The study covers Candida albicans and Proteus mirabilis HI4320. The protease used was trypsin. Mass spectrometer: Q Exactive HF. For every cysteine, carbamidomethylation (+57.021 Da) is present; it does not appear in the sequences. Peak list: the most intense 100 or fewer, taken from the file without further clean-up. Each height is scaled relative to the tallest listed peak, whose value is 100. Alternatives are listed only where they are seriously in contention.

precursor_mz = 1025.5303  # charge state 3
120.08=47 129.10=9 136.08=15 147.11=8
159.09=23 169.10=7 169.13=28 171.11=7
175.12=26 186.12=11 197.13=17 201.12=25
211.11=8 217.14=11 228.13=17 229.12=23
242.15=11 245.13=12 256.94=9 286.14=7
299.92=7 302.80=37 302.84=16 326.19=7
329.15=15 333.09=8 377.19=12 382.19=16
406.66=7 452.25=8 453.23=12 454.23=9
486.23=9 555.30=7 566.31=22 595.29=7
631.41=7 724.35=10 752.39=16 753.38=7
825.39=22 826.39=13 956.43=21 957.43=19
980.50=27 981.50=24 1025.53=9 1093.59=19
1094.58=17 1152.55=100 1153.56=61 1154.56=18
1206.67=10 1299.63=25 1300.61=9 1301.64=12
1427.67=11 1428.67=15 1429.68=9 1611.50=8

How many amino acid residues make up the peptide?
The peptide is 27 residues long.

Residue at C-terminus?
Arginine (R)

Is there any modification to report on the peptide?
No, there is none to report.

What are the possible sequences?
MIHALWLDILNVDLGAFPVMTFAEAMR (confidence 0.99)

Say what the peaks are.
120.08 imm(F)
159.09 imm(W)
169.13 internal PV-CO
171.11 internal LG
175.12 y_1
197.13 internal PV
201.12 internal LD-CO
217.14 a_2
228.13 internal LN
229.12 internal LD
242.15 internal LGA
245.13 b_2
286.14 internal DLG
329.15 internal NVD
377.19 y_3
382.19 b_3
453.23 b_4
566.31 b_5
724.35 y_6
752.39 b_6
825.39 y_7
826.39 y_7 M+1
956.43 y_8
957.43 y_8 M+1
980.50 b_8
981.50 b_8 M+1
1025.53 precursor(3+)
1093.59 b_9
1152.55 y_10
1153.56 y_10 M+1
1154.56 y_10 M+2
1206.67 b_10
1299.63 y_11
1427.67 y_13
1428.67 y_13 M+1
1429.68 y_13 M+2

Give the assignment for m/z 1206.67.
m/z 1206.67 is labelled b_10, which refers to the first 10 residues (MIHALWLDIL), charge 1+.

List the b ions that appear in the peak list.
b2, b3, b4, b5, b6, b8, b9 and b10.

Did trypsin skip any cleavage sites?
None present.